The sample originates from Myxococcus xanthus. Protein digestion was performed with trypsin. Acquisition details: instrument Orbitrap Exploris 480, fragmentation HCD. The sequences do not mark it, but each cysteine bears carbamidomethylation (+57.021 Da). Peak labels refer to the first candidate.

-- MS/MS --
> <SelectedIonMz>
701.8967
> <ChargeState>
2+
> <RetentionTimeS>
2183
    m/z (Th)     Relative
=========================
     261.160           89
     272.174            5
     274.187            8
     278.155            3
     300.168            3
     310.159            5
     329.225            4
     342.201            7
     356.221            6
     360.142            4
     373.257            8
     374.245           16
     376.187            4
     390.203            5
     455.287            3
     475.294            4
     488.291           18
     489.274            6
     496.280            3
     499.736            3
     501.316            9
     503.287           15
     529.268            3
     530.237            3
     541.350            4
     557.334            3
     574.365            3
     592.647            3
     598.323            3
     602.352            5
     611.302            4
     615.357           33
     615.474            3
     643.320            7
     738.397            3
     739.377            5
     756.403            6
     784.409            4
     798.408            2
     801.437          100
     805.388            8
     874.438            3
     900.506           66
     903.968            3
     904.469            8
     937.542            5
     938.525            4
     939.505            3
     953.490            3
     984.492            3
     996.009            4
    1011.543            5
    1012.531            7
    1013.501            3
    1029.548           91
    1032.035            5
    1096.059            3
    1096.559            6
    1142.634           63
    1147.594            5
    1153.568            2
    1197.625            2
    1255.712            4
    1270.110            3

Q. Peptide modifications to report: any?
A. No, there is none to report.

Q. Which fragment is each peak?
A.
ion	m/z
y2	274.187
y3	373.257
y4	501.316
y5	615.357
y6	801.437
y7	900.506
y8	1029.548
y9	1142.634
y10	1255.712
b2	261.160
b3	374.245
b4	503.287
b5	602.352
y6-NH3	784.409
y8-H2O	1011.543
b8-H2O	1012.531
b8-NH3	1013.501
a4	475.294
a5	574.365
int IEV	342.201
int LIE	356.221
int LIEV	455.287

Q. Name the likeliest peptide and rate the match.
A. FLIEVWNQVVR (prob. 0.99)

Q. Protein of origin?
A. Rne/Rng family ribonuclease (HNV28_12170, A0A7Y4IGY4), residues 449 to 459; the same sequence is also encoded elsewhere (other genes: 1).

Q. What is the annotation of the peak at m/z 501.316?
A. The identity of the m/z 501.316 peak is y4: the last 4 residues (QVVR), charge 1+.

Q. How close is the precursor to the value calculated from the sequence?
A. The calculated m/z comes out at 701.8957, for an error of +1.4 ppm.

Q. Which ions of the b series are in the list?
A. b2, b3, b4 and b5.